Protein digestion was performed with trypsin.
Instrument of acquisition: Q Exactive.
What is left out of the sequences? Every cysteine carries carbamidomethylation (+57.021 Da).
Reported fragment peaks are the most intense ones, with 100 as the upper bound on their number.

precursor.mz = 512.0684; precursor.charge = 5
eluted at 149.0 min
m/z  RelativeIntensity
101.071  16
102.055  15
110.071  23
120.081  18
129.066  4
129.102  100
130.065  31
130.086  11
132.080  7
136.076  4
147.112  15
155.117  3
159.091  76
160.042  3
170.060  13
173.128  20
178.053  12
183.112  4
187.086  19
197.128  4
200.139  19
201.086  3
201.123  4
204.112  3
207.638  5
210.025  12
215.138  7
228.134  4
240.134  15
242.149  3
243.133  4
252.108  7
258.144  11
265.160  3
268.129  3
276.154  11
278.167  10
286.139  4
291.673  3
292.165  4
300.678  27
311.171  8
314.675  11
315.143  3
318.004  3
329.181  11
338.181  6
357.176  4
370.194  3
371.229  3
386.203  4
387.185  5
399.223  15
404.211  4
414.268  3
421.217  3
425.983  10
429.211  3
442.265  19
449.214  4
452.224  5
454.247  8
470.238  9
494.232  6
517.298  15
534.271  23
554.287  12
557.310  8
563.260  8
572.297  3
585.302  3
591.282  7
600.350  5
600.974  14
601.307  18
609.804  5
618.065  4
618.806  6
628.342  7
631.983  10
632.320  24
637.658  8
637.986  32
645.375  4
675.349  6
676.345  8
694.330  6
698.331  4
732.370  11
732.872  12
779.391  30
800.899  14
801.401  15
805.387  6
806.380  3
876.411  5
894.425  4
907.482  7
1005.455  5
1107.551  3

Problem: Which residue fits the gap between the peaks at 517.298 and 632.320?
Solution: The observed gap, 115.022, agrees with the residue mass of aspartate (D), 115.027.

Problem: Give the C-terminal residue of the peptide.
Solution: Lysine [K].

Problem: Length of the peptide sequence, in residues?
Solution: Residue count: 21.

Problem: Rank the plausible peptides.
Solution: AKELWQSIHNLEAEKFDLQEK
Confidence: confident
Alternatives: none

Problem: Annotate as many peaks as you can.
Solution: y1 147.11, y2 276.15, y3 404.21, y4 517.30, y5 632.32, y6 779.39, y7 907.48, y7(2+) 454.25, y9(2+) 554.29, y10(2+) 618.81, y11(2+) 675.35, y12(2+) 732.37, y13(2+) 800.90, y13(3+) 534.27, y15(3+) 600.97, b2 200.14, b3 329.18, b4 442.27, b5 628.34, b5(2+) 314.68, y1-18 129.10, y1-17 130.09, y2-18 258.14, y3-18 386.20, y3-17 387.19, y10-18(2+) 609.80, b2-17 183.11, b3-18 311.17, b6-17(2+) 370.19, a4 414.27, a5 600.35, SI-28 internal 173.13, EA internal 201.09, SI internal 201.12, EL-28 internal 215.14, NL internal 228.13, LQ internal 242.15, EL internal 243.13, HN internal 252.11, WQ internal 315.14, SIH internal 338.18, NLE internal 357.18, KEL internal 371.23, ELW internal 429.21, SIHN internal 452.22, HNLE internal 494.23, KELW internal 557.31, imm. Q 101.07, imm. E 102.06, imm. H 110.07, imm. F 120.08, imm. W 159.09, y15(3+)+i 601.31, y12(2+)+i 732.87, y13(2+)+i 801.40

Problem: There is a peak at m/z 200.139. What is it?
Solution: The signal at m/z 200.139 corresponds to b2, namely the first 2 residues (AK), charge 1+.

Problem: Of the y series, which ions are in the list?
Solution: y1, y2, y3, y4, y5, y6, y7, y9, y10, y11, y12, y13 and y15.